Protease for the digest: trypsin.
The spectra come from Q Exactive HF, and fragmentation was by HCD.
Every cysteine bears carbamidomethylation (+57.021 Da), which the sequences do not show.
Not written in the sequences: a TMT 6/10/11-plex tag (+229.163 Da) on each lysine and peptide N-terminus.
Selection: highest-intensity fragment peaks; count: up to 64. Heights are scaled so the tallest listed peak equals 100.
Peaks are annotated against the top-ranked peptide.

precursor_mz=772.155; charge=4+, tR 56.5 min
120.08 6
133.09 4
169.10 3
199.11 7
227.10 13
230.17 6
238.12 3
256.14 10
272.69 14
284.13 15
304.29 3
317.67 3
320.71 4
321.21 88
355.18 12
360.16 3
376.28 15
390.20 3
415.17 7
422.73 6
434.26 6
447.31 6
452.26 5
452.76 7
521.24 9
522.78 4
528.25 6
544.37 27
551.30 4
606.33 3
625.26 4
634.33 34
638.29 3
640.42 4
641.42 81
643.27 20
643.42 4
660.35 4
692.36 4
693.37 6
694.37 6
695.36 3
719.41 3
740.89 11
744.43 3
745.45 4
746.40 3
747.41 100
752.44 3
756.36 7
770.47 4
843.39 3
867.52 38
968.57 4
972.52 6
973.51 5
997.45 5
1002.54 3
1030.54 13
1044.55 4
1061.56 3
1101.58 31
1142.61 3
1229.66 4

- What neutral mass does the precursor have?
  Neutral mass = 4 × (m/z − 1.00728) = 3084.591 Da.

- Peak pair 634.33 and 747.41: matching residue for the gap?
  The separation is 113.08, consistent with leucine or isoleucine (L/I) at residue mass 113.08.

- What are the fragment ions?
  376.28: y_1 +K
447.31: y_2 +A
544.37: y_3 +P
272.69: y_3^2
641.42: y_4 +P
321.21: y_4^2
770.47: y_5 +E
867.52: y_6 +P
434.26: y_6^2
968.57: y_7 +T
1142.61: y_9 +SS
1229.66: y_10 +S
390.20: b_1 +C
521.24: b_2 +M
634.33: b_3 +L
747.41: b_4 +L
1030.54: b_6 +PW
1101.58: b_7 +A
752.44: y_5-H2O
606.33: a_3
719.41: a_4
169.10: int. AP
199.11: int. TP
227.10: int. PE
284.13: int. PAD
355.18: int. PWA
360.16: int. DML
415.17: int. PADM
528.25: int. PADML
638.29: int. PWAPAD
643.27: int. PADMLD
230.17: whole tag

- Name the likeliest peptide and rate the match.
  CMLLPWAPADMLDLSSSTPEPPAK
Estimated confidence: near certain
Could also be: nothing close

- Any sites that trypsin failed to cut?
  There are none.